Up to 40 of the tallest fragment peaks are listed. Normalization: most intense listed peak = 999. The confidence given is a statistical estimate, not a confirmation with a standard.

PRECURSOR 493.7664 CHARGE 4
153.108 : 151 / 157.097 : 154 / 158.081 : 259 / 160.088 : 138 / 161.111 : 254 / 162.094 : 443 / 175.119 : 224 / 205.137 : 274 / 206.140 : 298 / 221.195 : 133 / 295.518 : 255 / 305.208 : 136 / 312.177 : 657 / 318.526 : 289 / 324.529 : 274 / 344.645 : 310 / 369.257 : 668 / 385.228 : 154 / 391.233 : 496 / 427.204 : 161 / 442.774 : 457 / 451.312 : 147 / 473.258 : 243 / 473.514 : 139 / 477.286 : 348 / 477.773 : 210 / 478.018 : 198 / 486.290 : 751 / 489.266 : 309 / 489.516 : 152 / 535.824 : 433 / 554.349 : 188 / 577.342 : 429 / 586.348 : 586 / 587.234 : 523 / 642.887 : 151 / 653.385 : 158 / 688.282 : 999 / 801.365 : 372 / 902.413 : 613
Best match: [iTRAQ8plex]-K[iTRAQ8plex]M[Oxidation]SVTLTC[Carbamidomethyl]DHR (99%)
PTMs: an iTRAQ 8-plex tag on the N-terminus, an iTRAQ 8-plex tag on K1, oxidation on M2 and carbamidomethylation on C8
Formula: C68[13C]14H142N24[15N]2O25S2
Calculated monoisotopic mass: 1971.0491 Da
Error: -6.4 ppm
Explained intensity: 64%
Backbone bonds with an ion: 10 of 10
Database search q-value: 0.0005
Neutral mass: 1971.036 Da
Stretches of unproven order: none
Marked peaks:
mz,ion
175.12,y1
312.18,y2
344.65,y5^2
369.26,b1^2
427.20,y3
442.77,b2^2
477.29,b3-H2O^2
477.77,b3-NH3^2
486.29,b3^2
489.27,parent-H2O^4
489.52,parent-NH3^4
535.82,b4^2
577.34,b5-H2O^2
586.35,b5^2
587.23,y4
642.89,b6^2
688.28,y5
801.37,y6
902.41,y7

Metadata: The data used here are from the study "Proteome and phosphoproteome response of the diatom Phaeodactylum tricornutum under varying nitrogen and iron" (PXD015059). Sampled organism(s): Phaeodactylum tricornutum. Recorded for this sample: material: cells. The protease used was trypsin. The experiment used LTQ Orbitrap Velos as its mass spectrometer.